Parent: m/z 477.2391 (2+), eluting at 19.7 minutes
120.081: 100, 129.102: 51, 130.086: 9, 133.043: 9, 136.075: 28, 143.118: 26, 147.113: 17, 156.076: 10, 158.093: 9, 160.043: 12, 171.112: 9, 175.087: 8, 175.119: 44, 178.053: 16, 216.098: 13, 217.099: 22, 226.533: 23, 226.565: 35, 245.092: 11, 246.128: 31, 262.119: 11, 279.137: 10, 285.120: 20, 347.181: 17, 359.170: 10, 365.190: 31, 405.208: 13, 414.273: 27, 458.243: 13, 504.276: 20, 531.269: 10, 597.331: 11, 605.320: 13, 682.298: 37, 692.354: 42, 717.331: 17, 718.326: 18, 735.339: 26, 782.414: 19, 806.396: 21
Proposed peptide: FNSTVTER
Match confidence: 99%
Mods: none
Error: +2.3 ppm
Intensity explained: 33%
Cleavages seen: 6 of 7
Protein: 6,7-dimethyl-8-ribityllumazine synthase (ribH, A0ABX5QQL8)
Location: 26-33
Species: Fervidobacterium changbaicum
Neutral mass: 952.464 Da
Assigned peaks:
ion	m/z
y1	175.12
y3	405.21
y4	504.28
y5	605.32
y6	692.35
y7	806.40
b2	262.12
y1-NH3	158.09
b2-NH3	245.09
imm(F)	120.08

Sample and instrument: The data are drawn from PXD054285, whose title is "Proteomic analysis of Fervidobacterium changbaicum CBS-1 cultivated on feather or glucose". The sample was prepared from Fervidobacterium changbaicum. Conditions of this sample: strain: CBS-1; genome: CP026721. The peptides result from digestion with trypsin. Spectra were acquired on Orbitrap Exploris 480.